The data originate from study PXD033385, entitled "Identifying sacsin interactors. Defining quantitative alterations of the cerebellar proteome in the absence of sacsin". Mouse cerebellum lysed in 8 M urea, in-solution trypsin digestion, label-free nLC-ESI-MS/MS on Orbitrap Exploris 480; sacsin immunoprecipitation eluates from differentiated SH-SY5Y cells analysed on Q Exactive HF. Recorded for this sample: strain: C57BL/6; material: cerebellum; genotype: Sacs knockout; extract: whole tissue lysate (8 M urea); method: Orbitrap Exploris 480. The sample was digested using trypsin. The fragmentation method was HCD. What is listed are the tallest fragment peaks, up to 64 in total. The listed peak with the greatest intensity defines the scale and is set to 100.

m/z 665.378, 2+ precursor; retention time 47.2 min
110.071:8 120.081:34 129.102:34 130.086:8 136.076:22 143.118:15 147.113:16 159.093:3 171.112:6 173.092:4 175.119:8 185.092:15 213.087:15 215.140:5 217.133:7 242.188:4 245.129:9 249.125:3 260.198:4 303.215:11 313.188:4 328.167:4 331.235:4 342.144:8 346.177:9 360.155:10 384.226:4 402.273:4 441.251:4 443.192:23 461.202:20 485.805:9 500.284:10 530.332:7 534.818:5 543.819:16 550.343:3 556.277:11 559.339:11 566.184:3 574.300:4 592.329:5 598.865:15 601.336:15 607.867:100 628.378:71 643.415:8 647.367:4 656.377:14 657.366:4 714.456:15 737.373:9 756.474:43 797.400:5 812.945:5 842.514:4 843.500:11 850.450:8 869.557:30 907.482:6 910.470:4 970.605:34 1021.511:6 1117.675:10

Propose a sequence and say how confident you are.
DPFTIKPLDRK 0.99

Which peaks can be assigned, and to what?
{"immonium F": 120.081, "y1-H2O": 129.102, "y1-NH3": 130.086, "y1": 147.113, "a2": 185.092, "b2": 213.087, "int(TI)": 215.140, "int(PF-CO)": 217.133, "int(IK)": 242.188, "int(PF)": 245.129, "int(FT)": 249.125, "y2": 303.215, "int(PFT-H2O)": 328.167, "b3-H2O": 342.144, "int(PFT)": 346.177, "b3": 360.155, "b4-H2O": 443.192, "b4": 461.202, "y8 2+": 485.805, "b5-H2O": 556.277, "y9 2+": 559.339, "b10 2+": 592.329, "y10-H2O 2+": 598.865, "y10 2+": 607.867, "y5": 628.378, "precursor-H2O 2+": 656.377, "y6": 756.474, "y7": 869.557, "y8": 970.605, "y9": 1117.675}

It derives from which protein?
Transketolase (TKT, P29401, Homo sapiens), residues 533 to 543; it is shared, with other genes numbering 1.